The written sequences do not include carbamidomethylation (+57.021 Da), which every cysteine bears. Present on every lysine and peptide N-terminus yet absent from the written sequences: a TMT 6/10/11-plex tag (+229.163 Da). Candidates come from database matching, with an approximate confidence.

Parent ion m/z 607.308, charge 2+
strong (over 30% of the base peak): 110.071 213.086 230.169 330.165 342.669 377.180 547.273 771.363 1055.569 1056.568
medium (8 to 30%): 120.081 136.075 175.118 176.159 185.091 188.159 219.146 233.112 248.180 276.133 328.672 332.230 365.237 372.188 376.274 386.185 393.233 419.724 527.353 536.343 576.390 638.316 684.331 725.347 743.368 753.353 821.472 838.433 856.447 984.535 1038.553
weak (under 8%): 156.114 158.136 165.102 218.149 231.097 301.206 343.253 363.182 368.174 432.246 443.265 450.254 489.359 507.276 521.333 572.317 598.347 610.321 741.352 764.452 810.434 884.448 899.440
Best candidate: AMDHSIPDV (98%)
Modified residues: only the fixed ones | Chemical formula: C49[13C]4H85N12[15N]O17S | Monoisotopic mass: 1212.6012 Da | Explained intensity: 41% | Bond coverage: 7 of 8 | Protein: PDZ domain-containing protein (NEMVEDRAFT_v1g101975, A7S2D9) | Protein positions: 252-260 | Species: Nematostella vectensis | Observed mass: 1212.601 Da | Order not fixed by the main ion series: D8-V9
Fragment ions:
  110.07 Imm-H
  230.17 cleaved tag
  233.11 y2
  301.21 b1
  330.17 y3
  342.67 b4^2
  377.18 b5-18^2
  386.19 b5^2
  432.25 b2
  547.27 b3
  684.33 b4
  743.37 a5
  753.35 b5-18
  771.36 b5
  856.45 a6
  884.45 b6

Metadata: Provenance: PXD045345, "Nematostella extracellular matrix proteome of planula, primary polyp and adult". This one is from Nematostella vectensis. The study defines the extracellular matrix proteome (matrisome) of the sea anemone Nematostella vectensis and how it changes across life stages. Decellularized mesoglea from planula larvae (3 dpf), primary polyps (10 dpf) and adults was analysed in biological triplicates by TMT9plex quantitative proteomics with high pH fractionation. The sample: material: decellularized mesoglea (extracellular matrix). The digest was prepared with trypsin. Run on Q Exactive.